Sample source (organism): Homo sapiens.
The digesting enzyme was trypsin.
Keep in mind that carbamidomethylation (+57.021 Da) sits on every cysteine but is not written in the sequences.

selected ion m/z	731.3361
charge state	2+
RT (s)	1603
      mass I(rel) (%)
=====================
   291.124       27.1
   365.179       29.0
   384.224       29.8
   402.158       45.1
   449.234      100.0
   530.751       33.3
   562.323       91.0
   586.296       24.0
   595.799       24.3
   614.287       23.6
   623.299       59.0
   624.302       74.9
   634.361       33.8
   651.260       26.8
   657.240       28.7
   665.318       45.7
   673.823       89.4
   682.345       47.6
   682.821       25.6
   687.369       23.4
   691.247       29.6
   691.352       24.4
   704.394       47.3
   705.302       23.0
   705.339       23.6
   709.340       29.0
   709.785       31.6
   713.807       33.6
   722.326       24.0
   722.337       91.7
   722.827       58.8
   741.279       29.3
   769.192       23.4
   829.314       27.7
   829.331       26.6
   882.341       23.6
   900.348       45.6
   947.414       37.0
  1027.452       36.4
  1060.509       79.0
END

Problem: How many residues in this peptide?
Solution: 12 residues in total.

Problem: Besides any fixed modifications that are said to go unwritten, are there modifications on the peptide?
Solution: The answer is yes: phosphorylation on Y6.

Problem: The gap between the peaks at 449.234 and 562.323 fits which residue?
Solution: Between the peaks lies a gap of 113.089, matching leucine or isoleucine (L/I), for which the residue mass is 113.084.

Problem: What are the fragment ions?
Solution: 449.234 -> y(3) +HHR | 562.323 -> y(4) +L | 704.394 -> y(6) +AA | 947.414 -> y(7) +Y(+79.97) | 1060.509 -> y(8) +L | 530.751 -> y(8)(2+) | 623.299 -> y(10)(2+) +GQ | 673.823 -> y(11)(2+) +T | 402.158 -> b(4) | 829.314 -> b(7) +LY(+79.97)A | 900.348 -> b(8) +A | 687.369 -> y(6)-NH3 | 665.318 -> y(11)-NH3(2+) | 882.341 -> b(8)-H2O | 682.345 -> precursor-H3PO4(2+) | 722.326 -> precursor-H2O(2+) | 722.827 -> precursor-NH3(2+)

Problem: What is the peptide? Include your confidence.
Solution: DTGQLY(+79.97)AALHHR
Certainty: almost certain
Not ruled out: none found

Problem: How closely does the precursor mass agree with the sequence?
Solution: Using the theoretical m/z of 731.3354, one obtains an error of +1.0 ppm.

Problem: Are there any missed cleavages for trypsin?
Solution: There are none.